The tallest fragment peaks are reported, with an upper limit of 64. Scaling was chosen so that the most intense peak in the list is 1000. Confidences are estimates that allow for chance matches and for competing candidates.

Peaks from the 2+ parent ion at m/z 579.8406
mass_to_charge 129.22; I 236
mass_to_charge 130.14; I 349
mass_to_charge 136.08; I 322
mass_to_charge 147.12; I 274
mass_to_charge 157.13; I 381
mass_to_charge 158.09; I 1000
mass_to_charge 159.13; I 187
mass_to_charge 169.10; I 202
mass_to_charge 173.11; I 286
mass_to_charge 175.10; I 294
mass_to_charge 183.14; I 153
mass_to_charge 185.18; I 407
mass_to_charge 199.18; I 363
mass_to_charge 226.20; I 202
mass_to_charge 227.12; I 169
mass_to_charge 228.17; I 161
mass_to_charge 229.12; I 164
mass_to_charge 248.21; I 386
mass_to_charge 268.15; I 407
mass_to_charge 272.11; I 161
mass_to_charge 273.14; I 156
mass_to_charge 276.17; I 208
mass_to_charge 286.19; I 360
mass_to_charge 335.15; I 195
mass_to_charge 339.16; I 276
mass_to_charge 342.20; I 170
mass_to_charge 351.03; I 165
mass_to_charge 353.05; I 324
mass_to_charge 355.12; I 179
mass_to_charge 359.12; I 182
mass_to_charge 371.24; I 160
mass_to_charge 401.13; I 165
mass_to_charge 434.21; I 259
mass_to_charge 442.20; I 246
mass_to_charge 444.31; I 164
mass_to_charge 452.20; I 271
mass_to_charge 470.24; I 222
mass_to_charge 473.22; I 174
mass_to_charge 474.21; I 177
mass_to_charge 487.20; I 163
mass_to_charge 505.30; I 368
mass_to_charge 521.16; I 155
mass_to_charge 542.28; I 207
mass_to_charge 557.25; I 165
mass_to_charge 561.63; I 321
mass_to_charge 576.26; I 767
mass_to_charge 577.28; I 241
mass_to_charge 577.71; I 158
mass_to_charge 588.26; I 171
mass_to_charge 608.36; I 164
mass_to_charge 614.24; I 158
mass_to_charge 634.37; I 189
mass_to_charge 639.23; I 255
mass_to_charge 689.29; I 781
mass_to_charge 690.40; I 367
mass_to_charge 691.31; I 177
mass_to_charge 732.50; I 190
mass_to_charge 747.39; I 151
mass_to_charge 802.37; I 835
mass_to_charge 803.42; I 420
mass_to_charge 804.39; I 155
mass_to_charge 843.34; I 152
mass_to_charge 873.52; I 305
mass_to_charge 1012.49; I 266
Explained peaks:
| m/z | ion |
|---|---|
| 130.14 | y_1-NH3 |
| 147.12 | y_1 |
| 157.13 | a_2 |
| 185.18 | b_2 |
| 248.21 | y_2 |
| 268.15 | b_3-H2O |
| 286.19 | b_3 |
| 339.16 | b_4-H2O |
| 434.21 | y_4 |
| 452.20 | b_5-H2O |
| 470.24 | b_5 |
| 505.30 | y_5 |
| 576.26 | y_6 |
| 577.28 | y_6 iso1 |
| 689.29 | y_7 |
| 690.40 | y_7 iso1 |
| 802.37 | y_8 |
| 803.42 | y_8 iso1 |
| 873.52 | y_9 |
| 1012.49 | b_11 |
Proposed peptides:
  LATALLAAADTK (99%)
Mods: none
Intensity explained: 46%
Backbone bonds with an ion: 9 of 11
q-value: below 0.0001
Source protein: Tetratricopeptide TPR_2 (Tery_3796, Q10Y32)
Organism: Trichodesmium erythraeum
Neutral mass: 1157.667 Da

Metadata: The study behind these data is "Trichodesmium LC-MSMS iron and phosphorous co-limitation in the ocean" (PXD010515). Organism: Trichodesmium erythraeum IMS101. Sample conditions: strain: IMS101. Peptides were produced with trypsin as the protease. Measured on Orbitrap Fusion. The fragment scans are low resolution (about ±0.5 m/z).